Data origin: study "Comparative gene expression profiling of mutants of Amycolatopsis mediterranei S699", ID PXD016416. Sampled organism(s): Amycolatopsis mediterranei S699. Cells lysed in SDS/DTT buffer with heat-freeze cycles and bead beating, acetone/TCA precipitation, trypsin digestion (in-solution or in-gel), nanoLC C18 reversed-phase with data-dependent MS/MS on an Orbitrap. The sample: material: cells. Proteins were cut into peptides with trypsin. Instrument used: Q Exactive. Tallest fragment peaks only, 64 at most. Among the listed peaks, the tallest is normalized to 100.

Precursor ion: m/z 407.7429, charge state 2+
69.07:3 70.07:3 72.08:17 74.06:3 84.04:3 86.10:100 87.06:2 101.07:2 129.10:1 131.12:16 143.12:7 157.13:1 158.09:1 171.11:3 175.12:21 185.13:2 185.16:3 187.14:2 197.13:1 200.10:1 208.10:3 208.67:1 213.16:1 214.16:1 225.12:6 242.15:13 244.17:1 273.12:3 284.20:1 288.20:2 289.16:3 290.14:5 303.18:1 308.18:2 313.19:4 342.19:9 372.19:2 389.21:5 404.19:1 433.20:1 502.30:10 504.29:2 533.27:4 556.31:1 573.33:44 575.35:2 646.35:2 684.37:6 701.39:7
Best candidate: IQALVDR - 0.99
PTMs: none
Chemical formula: C35H63N11O11
Calculated mass: 813.4709 Da
Precursor error: +0.5 ppm
Explained intensity: 80%
Bond coverage: 6 of 6
Species: Amycolatopsis mediterranei
Peaks accounted for:
* 72.08 = imm V
* 84.04 = imm Q-NH3
* 86.10 = imm L/I
* 101.07 = imm Q
* 157.13 = AL-CO internal
* 158.09 = y1-NH3
* 175.12 = y1
* 185.13 = AL internal
* 185.16 = LV-CO internal
* 200.10 = QA internal
* 213.16 = LV internal
* 214.16 = a2
* 225.12 = b2-NH3
* 242.15 = b2
* 273.12 = y2-NH3
* 284.20 = ALV internal
* 290.14 = y2
* 313.19 = b3
* 342.19 = y6-H2O++
* 372.19 = y3-NH3
* 389.21 = y3
* 502.30 = y4
* 556.31 = y5-NH3
* 573.33 = y5
* 684.37 = y6-NH3
* 701.39 = y6